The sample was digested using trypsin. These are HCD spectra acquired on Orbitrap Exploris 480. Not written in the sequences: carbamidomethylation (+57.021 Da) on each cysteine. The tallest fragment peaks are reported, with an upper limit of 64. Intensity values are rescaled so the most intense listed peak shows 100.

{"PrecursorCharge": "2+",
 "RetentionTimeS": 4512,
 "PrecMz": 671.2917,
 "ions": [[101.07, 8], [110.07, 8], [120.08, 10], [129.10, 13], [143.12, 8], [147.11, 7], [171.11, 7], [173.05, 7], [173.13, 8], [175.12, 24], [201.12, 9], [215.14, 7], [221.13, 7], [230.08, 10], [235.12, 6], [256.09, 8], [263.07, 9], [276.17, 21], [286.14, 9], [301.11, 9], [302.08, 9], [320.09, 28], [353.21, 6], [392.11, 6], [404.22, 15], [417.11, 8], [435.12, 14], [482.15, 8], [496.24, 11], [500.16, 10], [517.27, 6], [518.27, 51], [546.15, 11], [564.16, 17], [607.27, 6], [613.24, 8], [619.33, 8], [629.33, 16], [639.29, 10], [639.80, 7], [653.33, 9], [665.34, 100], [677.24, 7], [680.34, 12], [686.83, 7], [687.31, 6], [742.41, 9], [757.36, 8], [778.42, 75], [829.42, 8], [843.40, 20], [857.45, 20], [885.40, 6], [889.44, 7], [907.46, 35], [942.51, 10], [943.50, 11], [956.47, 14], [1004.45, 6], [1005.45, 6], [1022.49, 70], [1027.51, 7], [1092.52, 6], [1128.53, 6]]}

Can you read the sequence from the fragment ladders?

Charge 2+ and m/z 671.2917 put the neutral mass of the precursor at 1340.569 Da.

Start at 19.018 (water plus a proton) and follow the y series from the C-terminus:
y1 175.12: +156.10 = R
y2 276.17: +101.05 = T
y3 404.22: +128.05 = Q
y4 518.27: +114.05 = N
y5 665.34: +147.07 = F
y6 778.42: +113.08 = L/I
y7 907.46: +129.04 = E
y8 1022.49: +115.03 = D
Taking the last y ion from MH+ leaves 319.09 = residues left unassigned

b ladder from the N-terminus, baseline proton = 1.007:
b2 173.05: +172.04 = a mass that would fit D + G
b3 320.09: +147.04 = M(+15.99)
b4 435.12: +115.03 = D
b5 564.16: +129.04 = E
b6 677.24: +113.08 = L/I

Combined: <gap 172.04>M[Oxidation]DELFNQTR. These steps give only the mass of each gap. L stands for leucine or isoleucine, which have the same mass.

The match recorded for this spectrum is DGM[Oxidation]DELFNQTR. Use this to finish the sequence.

DG accounts for the 172.04 gap (calc. 172.048).
Its calculated mass is 1340.567 Da, and the precursor gives 1340.569.

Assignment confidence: high
Fragment annotation:
mz,ion
101.07,Q immonium
120.08,F immonium
173.05,b2
175.12,y1
256.09,b3-CH4SO
263.07,int. M[Oxidation]D
276.17,y2
302.08,b3-H2O
320.09,b3
404.22,y3
417.11,b4-H2O
435.12,b4
500.16,b5-CH4SO
518.27,y4
546.15,b5-H2O
564.16,b5
639.29,precursor-CH4SO 2+
665.34,y5
677.24,b6
778.42,y6
907.46,y7
1022.49,y8